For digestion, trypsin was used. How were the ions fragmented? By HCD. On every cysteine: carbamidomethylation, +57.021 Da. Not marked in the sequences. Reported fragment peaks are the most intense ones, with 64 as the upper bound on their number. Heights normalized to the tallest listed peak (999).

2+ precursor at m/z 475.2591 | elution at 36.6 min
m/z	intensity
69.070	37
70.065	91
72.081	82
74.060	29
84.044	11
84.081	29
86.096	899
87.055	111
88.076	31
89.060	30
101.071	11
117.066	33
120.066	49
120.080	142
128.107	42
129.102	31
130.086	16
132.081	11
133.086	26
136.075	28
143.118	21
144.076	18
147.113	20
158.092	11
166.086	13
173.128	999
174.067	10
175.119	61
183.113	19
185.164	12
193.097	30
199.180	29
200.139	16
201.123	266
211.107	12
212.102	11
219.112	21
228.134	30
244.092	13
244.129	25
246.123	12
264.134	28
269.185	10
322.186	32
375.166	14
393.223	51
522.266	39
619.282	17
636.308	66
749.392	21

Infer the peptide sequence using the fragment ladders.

The precursor sits at m/z 475.2591 with charge 2+, so the neutral mass is 948.504 Da.

From the C-terminus, the y series, with water plus one proton (19.018) as its origin:
y1 175.119: +156.101 = R
y2 322.186: +147.067 = F
y3 393.223: +71.037 = A
y4 522.266: +129.043 = E
y5 636.308: +114.042 = N
y6 749.392: +113.084 = L/I
Beyond the last y ion, up to the whole peptide (MH+): 200.12 = possibly L/I + S, or T + V

Partial sequence: <200.12>LNEAFR. L stands for leucine or isoleucine, which have the same mass.

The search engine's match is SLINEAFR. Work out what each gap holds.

The gap of 200.12 is SL, calculated 200.116.
Whole peptide: calculated 948.503 Da, measured 948.504.

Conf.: 99%
Assignments:
84.04  E-H2O immonium
86.10  L/I immonium
87.06  N immonium
120.08  F immonium
158.09  y1-NH3
173.13  a2
175.12  y1
183.11  b2-H2O
200.14  int IN-CO
201.12  b2
219.11  int AF
228.13  int IN
244.09  int NE
322.19  y2
393.22  y3
522.27  y4
619.28  y5-NH3
636.31  y5
749.39  y6